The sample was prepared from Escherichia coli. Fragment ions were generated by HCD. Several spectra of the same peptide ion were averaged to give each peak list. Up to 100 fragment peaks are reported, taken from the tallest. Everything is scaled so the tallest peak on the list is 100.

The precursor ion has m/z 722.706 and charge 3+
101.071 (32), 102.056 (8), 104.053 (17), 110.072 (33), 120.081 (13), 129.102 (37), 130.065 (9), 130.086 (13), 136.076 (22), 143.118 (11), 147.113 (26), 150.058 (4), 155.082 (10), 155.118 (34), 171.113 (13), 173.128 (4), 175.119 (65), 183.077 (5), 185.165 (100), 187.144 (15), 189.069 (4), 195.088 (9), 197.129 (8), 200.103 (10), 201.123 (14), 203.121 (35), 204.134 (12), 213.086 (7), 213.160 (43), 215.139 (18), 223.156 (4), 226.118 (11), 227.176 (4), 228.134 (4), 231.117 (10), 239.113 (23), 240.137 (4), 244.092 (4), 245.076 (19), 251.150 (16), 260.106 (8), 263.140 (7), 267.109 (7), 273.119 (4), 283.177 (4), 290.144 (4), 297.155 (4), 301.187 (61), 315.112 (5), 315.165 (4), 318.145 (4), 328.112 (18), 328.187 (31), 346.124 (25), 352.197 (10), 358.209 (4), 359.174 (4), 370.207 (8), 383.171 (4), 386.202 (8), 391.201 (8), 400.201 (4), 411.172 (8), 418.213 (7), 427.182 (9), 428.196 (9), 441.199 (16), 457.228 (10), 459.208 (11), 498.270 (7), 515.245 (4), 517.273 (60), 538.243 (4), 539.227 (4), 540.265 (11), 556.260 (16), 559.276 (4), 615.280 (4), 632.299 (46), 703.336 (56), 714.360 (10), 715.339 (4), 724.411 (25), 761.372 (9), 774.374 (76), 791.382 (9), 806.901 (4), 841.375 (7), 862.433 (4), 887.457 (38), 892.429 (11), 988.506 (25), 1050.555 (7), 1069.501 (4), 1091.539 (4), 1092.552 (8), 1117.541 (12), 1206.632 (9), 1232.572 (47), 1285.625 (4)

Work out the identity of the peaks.
102.06 (imm(E)), 110.07 (imm(H)), 143.12 (a2), 171.11 (b2), 175.12 (y1), 273.12 (y2-NH3), 290.14 (y2), 328.11 (int(DET-H2O)), 328.19 (int(IVD)), 346.12 (int(DET)), 386.20 (y3-NH3), 457.23 (int(IVDE)), 459.21 (int(DETL)), 517.27 (y4), 559.28 (y10(2+)), 632.30 (y5), 703.34 (y6), 714.36 (y13-NH3(2+)), 774.37 (y7), 887.46 (y8), 988.51 (y9), 1117.54 (y10), 1232.57 (y11)

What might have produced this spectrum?
AVTELAHIVDETLAAN[+0.9840]NLDR
Confidence: 0.95

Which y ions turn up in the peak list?
y1, y2, y4, y5, y6, y7, y8, y9, y10 and y11.

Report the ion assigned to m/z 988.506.
Assignment for m/z 988.506: y9, i.e. the last 9 residues (TLAANNLDR), charge 1+.